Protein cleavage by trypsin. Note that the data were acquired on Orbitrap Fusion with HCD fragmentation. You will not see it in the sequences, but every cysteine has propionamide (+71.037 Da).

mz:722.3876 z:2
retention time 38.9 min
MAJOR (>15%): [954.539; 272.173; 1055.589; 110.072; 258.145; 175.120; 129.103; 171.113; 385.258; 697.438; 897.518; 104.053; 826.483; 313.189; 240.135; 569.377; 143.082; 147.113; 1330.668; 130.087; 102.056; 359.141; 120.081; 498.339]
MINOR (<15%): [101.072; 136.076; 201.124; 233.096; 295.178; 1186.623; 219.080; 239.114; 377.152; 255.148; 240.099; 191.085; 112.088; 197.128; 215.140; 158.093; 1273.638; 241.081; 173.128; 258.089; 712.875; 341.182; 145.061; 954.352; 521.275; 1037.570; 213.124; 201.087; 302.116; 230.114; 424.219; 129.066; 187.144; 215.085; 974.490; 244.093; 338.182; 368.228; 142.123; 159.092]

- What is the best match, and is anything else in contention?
  IGSMTGAEQALLPR
Reliability: 99%

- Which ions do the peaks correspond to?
  y9 at 954.539, y2 at 272.173, y10 at 1055.589, b3 at 258.145, y1 at 175.120, b2 at 171.113, y3 at 385.258, y6 at 697.438, y8 at 897.518, Imm-M at 104.053, y7 at 826.483, internal QAL at 313.189, b3-H2O at 240.135, y5 at 569.377, Imm-E at 102.056, y4 at 498.339, Imm-Q at 101.072, internal MT at 233.096, y11 at 1186.623, internal SM at 219.080, internal GSMT at 377.152, y2-NH3 at 255.148, internal SM-CO at 191.085, Imm-R-NH3 at 112.088, y1-NH3 at 158.093, internal GS at 145.061, y10-H2O at 1037.570, internal AE at 201.087, internal TGA at 230.114, internal GA at 129.066, internal MT-H2O at 215.085, y3-NH3 at 368.228

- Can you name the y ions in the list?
  y1, y2, y3, y4, y5, y6, y7, y8, y9, y10 and y11.

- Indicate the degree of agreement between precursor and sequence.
  The computed m/z is 722.3849; the error is therefore +3.8 ppm.

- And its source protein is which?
  Anion exchange protein 2 (SLC4A2, P04920), residues 241 to 254.

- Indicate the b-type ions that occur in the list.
  b2 and b3.